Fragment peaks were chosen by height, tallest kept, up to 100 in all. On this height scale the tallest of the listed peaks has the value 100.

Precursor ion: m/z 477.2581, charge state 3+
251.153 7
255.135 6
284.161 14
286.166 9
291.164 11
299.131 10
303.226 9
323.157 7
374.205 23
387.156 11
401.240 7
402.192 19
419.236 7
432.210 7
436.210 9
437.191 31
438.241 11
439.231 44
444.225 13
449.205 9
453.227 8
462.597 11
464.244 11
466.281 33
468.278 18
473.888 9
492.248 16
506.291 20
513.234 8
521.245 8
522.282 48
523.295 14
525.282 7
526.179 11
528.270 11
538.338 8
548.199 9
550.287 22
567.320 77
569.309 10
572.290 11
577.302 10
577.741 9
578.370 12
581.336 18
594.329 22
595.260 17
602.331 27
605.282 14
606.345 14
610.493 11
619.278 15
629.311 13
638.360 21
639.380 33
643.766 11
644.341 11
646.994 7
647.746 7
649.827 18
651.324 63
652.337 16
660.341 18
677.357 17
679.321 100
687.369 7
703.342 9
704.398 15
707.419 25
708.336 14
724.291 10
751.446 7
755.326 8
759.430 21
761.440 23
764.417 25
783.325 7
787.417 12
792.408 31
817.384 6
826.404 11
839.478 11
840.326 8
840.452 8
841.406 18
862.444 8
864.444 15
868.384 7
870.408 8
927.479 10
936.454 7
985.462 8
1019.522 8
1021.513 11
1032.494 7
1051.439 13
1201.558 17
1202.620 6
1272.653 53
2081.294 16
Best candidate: LALDIEIATYRK plus an aluminium ion in place of three protons (+23.958 Da), site not determined
Certainty: good, 90%
Peak assignments: 679.321 b6 | 567.320 y4 | 651.324 a6 | 522.282 a5 | 466.281 y3 | 792.408 b7 | 437.191 b4 | 550.287 b5 | 638.360 y5 | 649.827 y11-H2O^2+ | 284.161 y4^2+ | 751.446 y6

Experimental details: Sample: Homo sapiens. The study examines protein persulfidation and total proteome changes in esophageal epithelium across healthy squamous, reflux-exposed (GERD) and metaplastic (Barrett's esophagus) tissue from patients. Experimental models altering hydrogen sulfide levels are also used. Sample conditions: material: esophageal biopsy. Digestion was done with trypsin. The mass spectrometer was timsTOF Pro 2.